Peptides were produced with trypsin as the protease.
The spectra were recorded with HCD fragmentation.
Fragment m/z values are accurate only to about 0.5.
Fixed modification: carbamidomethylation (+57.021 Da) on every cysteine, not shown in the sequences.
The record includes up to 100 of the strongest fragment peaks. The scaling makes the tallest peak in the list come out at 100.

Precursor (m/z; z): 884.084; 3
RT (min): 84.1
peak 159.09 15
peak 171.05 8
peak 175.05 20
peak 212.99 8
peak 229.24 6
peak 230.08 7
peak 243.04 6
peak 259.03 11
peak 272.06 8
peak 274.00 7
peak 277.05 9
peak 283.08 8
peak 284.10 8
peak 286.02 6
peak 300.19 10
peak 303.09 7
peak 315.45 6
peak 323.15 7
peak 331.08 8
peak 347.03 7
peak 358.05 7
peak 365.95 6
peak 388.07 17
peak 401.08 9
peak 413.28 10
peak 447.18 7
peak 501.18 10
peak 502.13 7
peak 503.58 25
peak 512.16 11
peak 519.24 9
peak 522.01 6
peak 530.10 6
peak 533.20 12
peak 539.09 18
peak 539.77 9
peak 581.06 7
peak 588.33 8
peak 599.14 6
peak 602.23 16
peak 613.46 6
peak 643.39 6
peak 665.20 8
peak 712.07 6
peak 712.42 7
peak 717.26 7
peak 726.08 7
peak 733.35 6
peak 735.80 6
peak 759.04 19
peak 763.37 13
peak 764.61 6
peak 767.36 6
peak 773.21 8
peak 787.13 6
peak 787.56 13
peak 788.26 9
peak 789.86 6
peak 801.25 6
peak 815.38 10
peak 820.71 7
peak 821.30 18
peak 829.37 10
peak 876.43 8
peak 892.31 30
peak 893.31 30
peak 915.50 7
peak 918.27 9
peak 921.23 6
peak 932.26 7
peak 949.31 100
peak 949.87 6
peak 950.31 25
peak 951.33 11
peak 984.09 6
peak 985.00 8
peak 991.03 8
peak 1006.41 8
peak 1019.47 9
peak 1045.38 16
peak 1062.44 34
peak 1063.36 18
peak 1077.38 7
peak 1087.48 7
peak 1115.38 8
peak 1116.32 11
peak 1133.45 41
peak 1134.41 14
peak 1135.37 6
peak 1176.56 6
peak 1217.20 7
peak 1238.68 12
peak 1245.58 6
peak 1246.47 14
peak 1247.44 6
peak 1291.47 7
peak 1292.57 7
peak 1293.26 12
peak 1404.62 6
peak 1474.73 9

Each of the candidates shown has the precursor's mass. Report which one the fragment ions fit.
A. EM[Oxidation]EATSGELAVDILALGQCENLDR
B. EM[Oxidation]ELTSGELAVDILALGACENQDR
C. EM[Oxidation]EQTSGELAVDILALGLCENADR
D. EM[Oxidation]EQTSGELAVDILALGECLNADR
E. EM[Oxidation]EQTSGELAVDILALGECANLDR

B, which is EM[Oxidation]ELTSGELAVDILALGACENQDR. A count of matched b and y ions gives 9 for A, 20 for B, 5 for C, 4 for D and 5 for E.

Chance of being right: 0.99
Matched peaks: [(175.05, "y1"), (259.03, "b2-H2O"), (272.06, "y2-H2O"), (277.05, "b2"), (331.08, "y5++"), (388.07, "b3-H2O"), (401.08, "y3-NH3"), (501.18, "b4-H2O"), (519.24, "b4"), (602.23, "b5-H2O"), (787.56, "y14++"), (821.30, "y6"), (892.31, "y7"), (915.50, "b18++"), (932.26, "y8-NH3"), (949.31, "y8"), (1006.41, "b9"), (1045.38, "y9-NH3"), (1062.44, "y9"), (1063.36, "y9 isotope"), (1077.38, "b10"), (1115.38, "y10-H2O"), (1133.45, "y10"), (1134.41, "y10 isotope"), (1176.56, "b11"), (1238.68, "b23++"), (1246.47, "y11"), (1247.44, "y11 isotope"), (1291.47, "b12"), (1292.57, "b12 isotope"), (1404.62, "b13"), (1474.73, "y13")]